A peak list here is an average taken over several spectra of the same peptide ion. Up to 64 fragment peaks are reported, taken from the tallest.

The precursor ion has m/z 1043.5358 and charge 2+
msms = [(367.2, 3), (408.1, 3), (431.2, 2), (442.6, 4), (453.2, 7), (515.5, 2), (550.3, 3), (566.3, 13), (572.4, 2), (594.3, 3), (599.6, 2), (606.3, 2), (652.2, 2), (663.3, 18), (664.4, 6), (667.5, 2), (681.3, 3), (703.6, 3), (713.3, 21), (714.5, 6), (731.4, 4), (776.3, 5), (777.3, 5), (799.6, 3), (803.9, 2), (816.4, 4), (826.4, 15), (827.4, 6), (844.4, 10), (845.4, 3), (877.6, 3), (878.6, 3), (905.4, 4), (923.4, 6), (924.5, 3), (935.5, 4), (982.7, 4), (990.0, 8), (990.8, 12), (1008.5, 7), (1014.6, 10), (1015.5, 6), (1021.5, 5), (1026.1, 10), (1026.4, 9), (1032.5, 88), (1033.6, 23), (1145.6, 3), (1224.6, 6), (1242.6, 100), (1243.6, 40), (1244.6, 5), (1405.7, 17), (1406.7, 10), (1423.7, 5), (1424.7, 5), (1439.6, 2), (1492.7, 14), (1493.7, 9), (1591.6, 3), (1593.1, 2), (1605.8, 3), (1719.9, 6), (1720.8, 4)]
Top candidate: YGIFLSYPIPGTNPAQYGK, probability 99%
Elemental formula: C100H144N22O27; Theoretical neutral mass: 2085.0571 Da; Protein: Sphingosine N-acyltransferase lac1 (lac1, O59735); Position in protein: 83-101; Protein's organism: Schizosaccharomyces pombe; Residues whose order the peaks leave open: Y1-F4, A15-Q16, Y17-K19
Ion assignments: {"367.2": "y3+", "566.3": "y5+", "777.3": "y7+", "878.6": "y8+", "935.5": "y9+", "1032.5": "y10+", "1145.6": "y11+", "1242.6": "y12+", "1405.7": "y13+", "1492.7": "y14+", "1605.8": "y15+", "594.3": "b5+", "681.3": "b6+", "844.4": "b7+", "1423.7": "b13+", "1719.9": "b16+", "1224.6": "y12-H2O+", "826.4": "b7-H2O+", "923.4": "b8-H2O+", "453.2": "a4+", "816.4": "a7+", "663.3": "y6+ or b6-H2O+", "845.4": "b7+ iso1", "924.5": "b8-H2O+ iso1", "1033.6": "y10+ iso1", "1243.6": "y12+ iso1", "1424.7": "b13+ iso1", "1493.7": "y14+ iso1", "1720.8": "b16+ iso1"}

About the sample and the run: Biological source: Schizosaccharomyces pombe. Note that fragmentation was by CID. Fragments were measured at unit resolution, so match them within 0.5 m/z.